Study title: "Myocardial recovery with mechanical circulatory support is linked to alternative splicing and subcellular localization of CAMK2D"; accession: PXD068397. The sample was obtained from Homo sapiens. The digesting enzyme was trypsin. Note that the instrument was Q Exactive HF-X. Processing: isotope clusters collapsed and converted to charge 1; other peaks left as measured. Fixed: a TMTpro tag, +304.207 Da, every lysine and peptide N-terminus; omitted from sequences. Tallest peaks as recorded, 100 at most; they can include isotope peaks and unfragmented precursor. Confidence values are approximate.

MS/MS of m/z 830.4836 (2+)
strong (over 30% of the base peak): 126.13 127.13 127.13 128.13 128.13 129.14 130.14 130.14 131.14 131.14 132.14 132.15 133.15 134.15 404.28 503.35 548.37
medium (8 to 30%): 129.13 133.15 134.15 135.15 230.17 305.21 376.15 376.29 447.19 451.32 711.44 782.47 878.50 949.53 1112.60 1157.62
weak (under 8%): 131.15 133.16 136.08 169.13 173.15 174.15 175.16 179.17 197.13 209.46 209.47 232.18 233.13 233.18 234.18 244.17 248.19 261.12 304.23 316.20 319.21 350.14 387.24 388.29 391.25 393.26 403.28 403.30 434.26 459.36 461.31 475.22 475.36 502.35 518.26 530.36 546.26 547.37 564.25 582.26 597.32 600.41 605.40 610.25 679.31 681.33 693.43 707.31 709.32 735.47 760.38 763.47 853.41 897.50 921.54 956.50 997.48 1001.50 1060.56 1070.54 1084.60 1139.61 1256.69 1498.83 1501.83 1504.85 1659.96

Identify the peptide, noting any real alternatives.
VVPYDAYPK (confidence 0.99)

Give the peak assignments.
126.13 -> tag reporter; 127.13 -> tag reporter; 127.13 -> tag reporter; 128.13 -> tag reporter; 128.13 -> tag reporter; 129.13 -> tag reporter; 129.14 -> tag reporter; 130.14 -> tag reporter; 130.14 -> tag reporter; 131.14 -> tag reporter; 131.14 -> tag reporter; 131.15 -> tag reporter; 132.14 -> tag reporter; 132.15 -> tag reporter; 133.15 -> tag reporter; 133.15 -> tag reporter; 133.16 -> tag reporter; 134.15 -> tag reporter; 134.15 -> tag reporter; 135.15 -> tag reporter; 136.08 -> immonium Y; 169.13 -> internal-VP-28; 197.13 -> internal-VP; 233.13 -> internal-PY-28; 261.12 -> internal-PY; 305.21 -> cleaved tag; 350.14 -> internal-YDA; 376.15 -> internal-PYD; 376.29 -> a1; 404.28 -> b1; 447.19 -> internal-PYDA; 451.32 -> y1; 475.22 -> internal-VPYD; 475.36 -> a2; 503.35 -> b2; 530.36 -> y2-18; 548.37 -> y2; 600.41 -> b3; 610.25 -> internal-PYDAY; 693.43 -> y3-18; 707.31 -> internal-PYDAYP; 711.44 -> y3; 735.47 -> a4; 763.47 -> b4; 782.47 -> y4; 878.50 -> b5; 897.50 -> y5; 921.54 -> a6; 949.53 -> b6; 1060.56 -> y6; 1084.60 -> a7; 1112.60 -> b7; 1139.61 -> y7-18; 1157.62 -> y7; 1256.69 -> y8; 1659.96 -> precursor

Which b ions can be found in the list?
b1, b2, b3, b4, b5, b6 and b7.

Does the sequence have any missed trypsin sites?
Missed cleavages: none.

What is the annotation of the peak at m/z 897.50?
The signal at m/z 897.50 is annotated y5: the last 5 residues (DAYPK), charge 1+.

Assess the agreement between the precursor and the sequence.
The theoretical value, m/z 830.4837, yields a relative error of -0.1 ppm.